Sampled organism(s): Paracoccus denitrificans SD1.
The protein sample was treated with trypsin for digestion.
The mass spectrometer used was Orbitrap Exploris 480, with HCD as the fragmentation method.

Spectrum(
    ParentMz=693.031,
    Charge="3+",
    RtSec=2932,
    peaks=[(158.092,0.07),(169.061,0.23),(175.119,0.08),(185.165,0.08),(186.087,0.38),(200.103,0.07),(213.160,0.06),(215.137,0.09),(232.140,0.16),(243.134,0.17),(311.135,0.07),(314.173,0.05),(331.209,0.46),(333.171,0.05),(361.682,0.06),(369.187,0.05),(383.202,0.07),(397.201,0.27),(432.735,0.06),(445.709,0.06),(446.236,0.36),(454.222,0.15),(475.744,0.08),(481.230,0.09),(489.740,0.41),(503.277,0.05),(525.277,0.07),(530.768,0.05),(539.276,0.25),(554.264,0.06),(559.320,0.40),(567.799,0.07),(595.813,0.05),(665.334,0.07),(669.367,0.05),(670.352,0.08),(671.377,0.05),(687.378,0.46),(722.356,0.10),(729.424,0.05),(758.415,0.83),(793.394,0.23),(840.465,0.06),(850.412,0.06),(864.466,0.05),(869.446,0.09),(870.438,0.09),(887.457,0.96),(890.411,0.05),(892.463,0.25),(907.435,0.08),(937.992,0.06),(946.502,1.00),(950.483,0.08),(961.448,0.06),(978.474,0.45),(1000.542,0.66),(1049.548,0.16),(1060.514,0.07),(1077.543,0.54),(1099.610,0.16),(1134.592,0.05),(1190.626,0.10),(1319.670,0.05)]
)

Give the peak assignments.
175.119 y1 +R, 232.140 y2 +G, 331.209 y3 +V, 446.236 y4 +D, 559.320 y5 +L, 687.378 y6 +Q, 758.415 y7 +A, 887.457 y8 +E, 1000.542 y9 +I, 1099.610 y10 +V, 840.465 y16^2, 946.502 y18^2 +PD, 186.087 b2 +AN, 554.264 b5 +PDR, 722.356 b7 +PA, 361.682 b7^2, 850.412 b8 +Q, 907.435 b9 +G, 454.222 b9^2, 978.474 b10 +A, 489.740 b10^2, 1077.543 b11 +V, 539.276 b11^2, 1190.626 b12 +I, 595.813 b12^2, 1319.670 b13 +E, 669.367 y6-18, 670.352 y6-17, 869.446 y8-18, 870.438 y8-17, 937.992 y18-17^2, 169.061 b2-17, 890.411 b9-17, 445.709 b9-17^2, 961.448 b10-17, 481.230 b10-17^2, 1060.514 b11-17, 158.092 a2, 950.483 a10, 1049.548 a11, 185.165 int(VI-28), 200.103 int(AQ), 213.160 int(VI), 215.137 int(IE-28), 243.134 int(IE), 314.173 int(IEA), 369.187 int(PDR), 665.334 int(PDRPAQ)

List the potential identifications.
ANPDRPAQGAVIEAQLDVGR
How sure: very strong

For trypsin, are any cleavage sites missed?
Missed cleavages: none.